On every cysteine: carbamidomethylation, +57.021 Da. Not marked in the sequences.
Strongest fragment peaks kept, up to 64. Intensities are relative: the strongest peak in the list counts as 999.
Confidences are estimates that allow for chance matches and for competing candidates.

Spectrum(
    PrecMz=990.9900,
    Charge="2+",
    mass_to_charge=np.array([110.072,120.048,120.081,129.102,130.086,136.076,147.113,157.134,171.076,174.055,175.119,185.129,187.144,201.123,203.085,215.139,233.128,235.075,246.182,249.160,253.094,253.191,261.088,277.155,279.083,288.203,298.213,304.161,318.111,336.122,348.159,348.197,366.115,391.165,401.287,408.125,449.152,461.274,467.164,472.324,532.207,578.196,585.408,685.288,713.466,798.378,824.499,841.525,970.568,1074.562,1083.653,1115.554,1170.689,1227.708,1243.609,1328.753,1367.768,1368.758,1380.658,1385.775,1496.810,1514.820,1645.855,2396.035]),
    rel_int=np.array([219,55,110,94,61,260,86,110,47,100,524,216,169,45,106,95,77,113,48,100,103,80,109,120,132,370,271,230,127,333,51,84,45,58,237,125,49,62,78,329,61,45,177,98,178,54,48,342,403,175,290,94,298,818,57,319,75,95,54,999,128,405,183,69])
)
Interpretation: TSM(ox)MEGTGSLEQQLAILR
P(correct): 0.99
Formula: C81H141N23O30S2 | Precursor mass error: -0.1 ppm | Explained intensity: 72% | Bond coverage: 15 of 17 | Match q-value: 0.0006 | Source protein: Spectrin alpha chain isoform X1 (LOC118262349, A0A9R0DVP7) | Order taken from the database: T1-M3
What each peak is:
157.13 → LA-CO internal
171.08 → b(2)-H2O
175.12 → y(1)
185.13 → LA internal
201.12 → SL internal
235.08 → SM(ox) internal
279.08 → M(ox)M internal
288.20 → y(2)
298.21 → LAI internal
318.11 → b(3)-H2O
336.12 → b(3)
366.12 → SM(ox)M internal
401.29 → y(3)
408.13 → M(ox)ME internal
449.15 → b(4)-H2O
467.16 → b(4)
472.32 → y(4)
532.21 → b(5)-CH4SO
578.20 → b(5)-H2O
585.41 → y(5)
713.47 → y(6)
824.50 → y(7)-NH3
841.53 → y(7)
970.57 → y(8)
1083.65 → y(9)
1170.69 → y(10)
1227.71 → y(11)
1328.75 → y(12)
1367.77 → y(13)-H2O
1368.76 → y(13)-NH3
1385.78 → y(13)
1496.81 → y(14)-H2O
1514.82 → y(14)
1645.86 → y(15)

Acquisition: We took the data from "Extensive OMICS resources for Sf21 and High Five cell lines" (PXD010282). Organisms in this study: Spodoptera frugiperda and Trichoplusia ni. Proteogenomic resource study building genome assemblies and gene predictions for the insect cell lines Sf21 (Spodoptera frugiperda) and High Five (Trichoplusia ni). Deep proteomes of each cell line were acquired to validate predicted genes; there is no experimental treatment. The sample: strain: Sf21; material: cells; extract: tryptic peptides, high pH reversed-phase prefractionated; method: MaxQuant Andromeda peak list, HCD FTMS. Digestion of the proteins employed trypsin. Charge deconvolution was applied to those fragments whose charge was readable.